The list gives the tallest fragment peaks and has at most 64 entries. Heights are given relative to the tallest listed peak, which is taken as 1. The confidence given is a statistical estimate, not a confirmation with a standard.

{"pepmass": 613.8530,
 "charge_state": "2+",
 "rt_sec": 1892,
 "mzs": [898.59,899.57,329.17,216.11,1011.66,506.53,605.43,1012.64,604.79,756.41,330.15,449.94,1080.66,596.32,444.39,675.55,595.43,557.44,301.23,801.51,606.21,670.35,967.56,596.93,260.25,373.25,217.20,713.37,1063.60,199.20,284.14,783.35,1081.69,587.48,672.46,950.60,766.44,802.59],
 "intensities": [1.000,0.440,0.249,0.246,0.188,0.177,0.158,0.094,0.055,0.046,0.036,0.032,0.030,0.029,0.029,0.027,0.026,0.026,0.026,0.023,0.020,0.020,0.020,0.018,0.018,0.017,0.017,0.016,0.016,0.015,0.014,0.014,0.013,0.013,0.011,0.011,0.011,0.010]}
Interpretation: TNLPEDIALLK, 99%
Residues whose order the peaks leave open: T1-N2, E5-D6, A8-L9
Peak identities: 216.11 -> b2, 260.25 -> y2, 301.23 -> a3, 329.17 -> b3, 444.39 -> y4, 449.94 -> y8++, 506.53 -> y9++, 557.44 -> y5, 670.35 -> b6, 766.44 -> b7-NH3, 801.51 -> y7, 802.59 -> y7 13C, 898.59 -> y8, 899.57 -> y8 13C, 967.56 -> b9, 1011.66 -> y9, 1012.64 -> y9 13C, 1080.66 -> b10, 1081.69 -> b10 13C

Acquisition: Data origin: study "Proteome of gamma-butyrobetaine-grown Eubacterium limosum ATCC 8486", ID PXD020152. The sample is from Eubacterium limosum. Recorded for this sample: strain: ATCC 8486; genome: CP019962.1; material: cells; treatment: gamma-butyrobetaine as growth substrate; dose: 50 mM; medium: defined anaerobic low salt medium. Digestion protease: trypsin. For these measurements the instrument was Orbitrap Fusion. Fragment tolerance: 0.5 m/z.